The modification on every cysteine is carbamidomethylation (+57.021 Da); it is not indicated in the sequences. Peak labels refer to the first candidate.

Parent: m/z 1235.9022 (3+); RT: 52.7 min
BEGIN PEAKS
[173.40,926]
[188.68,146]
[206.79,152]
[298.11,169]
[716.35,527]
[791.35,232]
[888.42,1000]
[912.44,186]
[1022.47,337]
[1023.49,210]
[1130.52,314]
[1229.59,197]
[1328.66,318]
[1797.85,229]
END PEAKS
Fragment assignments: 791.35 [y7], 888.42 [y8], 1022.47 [b9], 1130.52 [y10], 1229.59 [y11], 1328.66 [y12]
Assignment: QSFLSGCELPFDAIVDCYGAFVVNQPPSESPM[+15.9949]K
Certainty: 60%

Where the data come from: Organism: Ferrimicrobium acidiphilum DSM 19497. Conditions of this sample: run type: fraction series; strain: DSM 19497; material: cells; fraction: basic reverse phase fraction 02. Peptides were generated by digestion with trypsin. Acquisition: HCD on Orbitrap Fusion.